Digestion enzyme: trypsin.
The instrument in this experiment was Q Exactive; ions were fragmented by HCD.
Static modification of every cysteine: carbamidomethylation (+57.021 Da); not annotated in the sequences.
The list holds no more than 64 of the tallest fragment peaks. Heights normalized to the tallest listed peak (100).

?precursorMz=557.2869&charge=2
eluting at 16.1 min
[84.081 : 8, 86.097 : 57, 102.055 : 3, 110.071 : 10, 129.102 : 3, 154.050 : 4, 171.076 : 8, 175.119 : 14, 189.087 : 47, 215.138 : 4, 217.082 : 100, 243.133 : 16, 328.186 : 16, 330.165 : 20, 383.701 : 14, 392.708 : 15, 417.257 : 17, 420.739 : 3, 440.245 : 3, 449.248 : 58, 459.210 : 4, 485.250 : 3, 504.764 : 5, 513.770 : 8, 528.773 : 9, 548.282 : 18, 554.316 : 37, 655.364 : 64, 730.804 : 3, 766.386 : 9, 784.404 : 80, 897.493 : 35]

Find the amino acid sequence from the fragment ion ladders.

Precursor record: m/z 557.2869 | charge 2+ | neutral mass 1112.559 Da.

y ladder, read from the C-terminal end, beginning with water plus a proton (19.018):
y1 175.119: +156.101 = R
y? 417.257: +242.138 = a gap, perhaps E + L/I, or K + N
y? 554.316: +137.059 = H
y? 655.364: +101.048 = T
y? 784.404: +129.040 = E
y? 897.493: +113.089 = L/I
Beyond the last y ion, up to the whole peptide (MH+): 216.07 = a gap, perhaps D + T, or E + S

b ladder as read from the N-terminus, with a proton (1.007) as the base:
b2 217.082: +216.075 = a gap, perhaps D + T, or E + S
b3 330.165: +113.083 = L/I
b4 459.210: +129.045 = E

Result: [216.075 Da]LETH[242.138 Da]R, incomplete where a mass is shown. L is written for L/I.

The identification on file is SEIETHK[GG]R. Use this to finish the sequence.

SE weighs 216.075, for the gap of 216.075.
K[GG] weighs 242.138, for the gap of 242.138.
Peptide mass: 1112.557 Da (calculated).

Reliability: near certain
Marked peaks: 175.119 is y1 | 417.257 is y2 | 554.316 is y3 | 655.364 is y4 | 328.186 is y4++ | 784.404 is y5 | 392.708 is y5++ | 897.493 is y6 | 449.248 is y6++ | 513.770 is y7++ | 217.082 is b2 | 330.165 is b3 | 459.210 is b4 | 383.701 is y5-H2O++ | 440.245 is y6-H2O++ | 504.764 is y7-H2O++ | 189.087 is a2 | 548.282 is precursor-H2O++ | 215.138 is int EI-CO | 243.133 is int EI | 86.097 is immonium L/I | 102.055 is immonium E | 110.071 is immonium H